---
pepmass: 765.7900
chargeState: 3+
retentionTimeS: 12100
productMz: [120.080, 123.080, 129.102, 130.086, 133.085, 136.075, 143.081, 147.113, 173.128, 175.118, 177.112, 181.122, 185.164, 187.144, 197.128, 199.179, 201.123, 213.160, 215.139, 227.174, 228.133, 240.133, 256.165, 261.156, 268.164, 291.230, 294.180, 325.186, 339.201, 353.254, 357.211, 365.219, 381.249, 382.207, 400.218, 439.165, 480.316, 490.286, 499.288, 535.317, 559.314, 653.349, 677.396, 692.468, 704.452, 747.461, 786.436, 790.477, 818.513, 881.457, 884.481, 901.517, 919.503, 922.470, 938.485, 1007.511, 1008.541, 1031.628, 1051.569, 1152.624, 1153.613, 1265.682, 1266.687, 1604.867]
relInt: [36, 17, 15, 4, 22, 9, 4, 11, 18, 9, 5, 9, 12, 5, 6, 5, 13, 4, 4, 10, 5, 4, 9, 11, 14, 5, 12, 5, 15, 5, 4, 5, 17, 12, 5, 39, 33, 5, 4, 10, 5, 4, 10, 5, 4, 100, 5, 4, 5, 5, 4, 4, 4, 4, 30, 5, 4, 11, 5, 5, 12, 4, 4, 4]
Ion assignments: 147.113 y1; 490.286 y4; 653.349 y5; 881.457 y7; 938.485 y8; 1051.569 y9; 1152.624 y10; 1265.682 y11; 213.160 b2; 480.316 b5; 692.468 b7; 129.102 y1-18; 130.086 y1-17; 185.164 a2; 268.164 LPG internal; 339.201 PLQ internal; 381.249 LPGL internal; 136.075 immonium Y; 1266.687 y11 isotope
Possible peptides:
1) VLPGLLVPLQITLGDIYTQ[Deamidated]LK - 99%
Modified residues: deamidation on Q19
Molecular formula: C109H183N23O30
Precursor error: -0.8 ppm
Intensity explained: 30%
Bonds covered: 11 of 20
From protein: Putative RNA polymerase II subunit B1 CTD phosphatase RPAP2 (RPAP2, Q8IXW5)
Position in protein: 513-533
Species: Homo sapiens
Observed mass: 2294.348 Da
Residues whose order the peaks leave open: V1-L2, P3-L5, L6-V7, P8-Q10, D15-I16, T18-L20

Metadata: Derived from Homo sapiens. The sample: run type: fraction series; strain: HEK293; material: cells; dose: 1 mg peptide; fraction: 03. Enzyme used for proteolysis: trypsin. Fragment ions were generated by HCD.